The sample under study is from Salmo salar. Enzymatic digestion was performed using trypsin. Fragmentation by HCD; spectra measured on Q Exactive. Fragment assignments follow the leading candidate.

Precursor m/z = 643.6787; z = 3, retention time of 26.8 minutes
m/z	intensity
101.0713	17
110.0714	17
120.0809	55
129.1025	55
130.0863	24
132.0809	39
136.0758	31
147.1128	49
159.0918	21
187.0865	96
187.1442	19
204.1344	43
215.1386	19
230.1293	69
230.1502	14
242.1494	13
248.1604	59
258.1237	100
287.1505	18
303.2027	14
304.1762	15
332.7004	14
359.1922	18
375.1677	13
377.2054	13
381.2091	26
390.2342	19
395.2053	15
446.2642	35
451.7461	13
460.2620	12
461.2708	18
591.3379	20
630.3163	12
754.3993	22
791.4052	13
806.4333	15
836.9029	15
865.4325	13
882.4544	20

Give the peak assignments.
y1 (147.1128), y2 (248.1604), y3 (377.2054), y5 (591.3379), y6 (754.3993), y7 (882.4544), b2 (304.1762), b6 (806.4333), b7^2 (460.2620), y1-H2O (129.1025), y1-NH3 (130.0863), y2-H2O (230.1502), y3-H2O (359.1922), y7-NH3 (865.4325), b2-NH3 (287.1505), b6-NH3^2 (395.2053), b7-NH3^2 (451.7461), internal PYN (375.1677), imm. Q (101.0713), imm. F (120.0809), imm. Y (136.0758)

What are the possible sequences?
{"FRKPYNLQQYTLETK": "99%"}
Further peaks fit a co-eluting peptide: AWLASHQQTDGC[Carbamidomethyl]IASVGK, 3+, precursor 643.65. Ions: y2 (204.1344), b2 (258.1237), y3 (303.2027), y4 (390.2342), y5 (461.2708), y8 (791.4052)